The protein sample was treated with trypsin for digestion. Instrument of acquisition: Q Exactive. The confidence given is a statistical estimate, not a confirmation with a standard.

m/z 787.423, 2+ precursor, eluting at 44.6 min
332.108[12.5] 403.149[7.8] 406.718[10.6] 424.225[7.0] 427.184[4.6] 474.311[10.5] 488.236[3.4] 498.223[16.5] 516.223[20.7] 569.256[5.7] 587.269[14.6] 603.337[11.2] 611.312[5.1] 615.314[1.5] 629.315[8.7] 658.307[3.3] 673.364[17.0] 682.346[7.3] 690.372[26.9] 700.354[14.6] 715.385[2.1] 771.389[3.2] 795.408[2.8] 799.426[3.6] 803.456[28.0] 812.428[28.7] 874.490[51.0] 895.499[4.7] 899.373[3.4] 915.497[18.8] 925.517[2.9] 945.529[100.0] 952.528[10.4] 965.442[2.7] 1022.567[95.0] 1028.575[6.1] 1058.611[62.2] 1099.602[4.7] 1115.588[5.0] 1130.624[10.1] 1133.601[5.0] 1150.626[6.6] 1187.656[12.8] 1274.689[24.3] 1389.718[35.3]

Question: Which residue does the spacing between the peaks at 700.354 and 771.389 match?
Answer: The separation is 71.035, consistent with alanine (A) at residue mass 71.037.

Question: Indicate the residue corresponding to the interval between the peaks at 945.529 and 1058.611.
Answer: The residue matching the gap of 113.082 is leucine or isoleucine (L/I), residue mass 113.084.

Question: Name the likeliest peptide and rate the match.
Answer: ALDSQ[Deamidated]IAALSEDIVK
P(correct): 0.99

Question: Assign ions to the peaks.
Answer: int(DSQ[Deamidated]) 332.108, b5-H2O 498.223, y5 603.337, b6-H2O 611.312, b6 629.315, b7-H2O 682.346, y6 690.372, b7 700.354, b8 771.389, y7 803.456, y8 874.490, y9 945.529, y10 1058.611, y11 1187.656, y12 1274.689, y13 1389.718

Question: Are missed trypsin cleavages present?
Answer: None were missed.

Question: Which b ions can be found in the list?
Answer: b6, b7 and b8.

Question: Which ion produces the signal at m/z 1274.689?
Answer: m/z 1274.689 is y12: the last 12 residues (SQIAALSEDIVK), charge 1+.